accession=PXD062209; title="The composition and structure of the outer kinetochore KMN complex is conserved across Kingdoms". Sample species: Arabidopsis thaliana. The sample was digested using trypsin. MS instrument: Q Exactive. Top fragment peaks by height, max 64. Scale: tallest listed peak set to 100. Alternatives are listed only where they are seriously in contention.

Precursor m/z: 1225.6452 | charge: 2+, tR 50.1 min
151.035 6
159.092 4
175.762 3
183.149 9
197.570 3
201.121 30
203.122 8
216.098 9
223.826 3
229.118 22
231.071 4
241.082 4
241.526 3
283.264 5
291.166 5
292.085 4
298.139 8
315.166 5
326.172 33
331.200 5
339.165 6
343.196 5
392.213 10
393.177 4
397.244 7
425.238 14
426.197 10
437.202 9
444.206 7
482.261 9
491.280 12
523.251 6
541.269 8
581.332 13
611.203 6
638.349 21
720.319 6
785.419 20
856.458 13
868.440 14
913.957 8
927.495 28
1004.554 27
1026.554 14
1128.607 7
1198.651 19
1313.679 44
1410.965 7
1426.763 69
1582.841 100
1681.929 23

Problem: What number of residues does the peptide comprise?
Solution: The peptide has 24 residues.

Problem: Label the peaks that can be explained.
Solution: 291.166 (y3), 392.213 (y4), 491.280 (y5), 638.349 (y6), 785.419 (y7), 856.458 (y8), 927.495 (y9), 1026.554 (y10), 1198.651 (y12), 1313.679 (y13), 1426.763 (y14), 1582.841 (y16), 1681.929 (y17), 229.118 (b2), 444.206 (b4), 541.269 (b5), 868.440 (b8), 298.139 (b3-H2O), 426.197 (b4-H2O), 523.251 (b5-H2O), 201.121 (a2), 216.098 (internal SQ), 326.172 (internal PID), 343.196 (internal ATVA), 425.238 (internal PIDV), 482.261 (internal PIDVG), 581.332 (internal PIDVGV)

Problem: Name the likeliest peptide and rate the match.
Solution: DLSQPIDVGVLDATVAAFFVTGSK
Reliability: near certain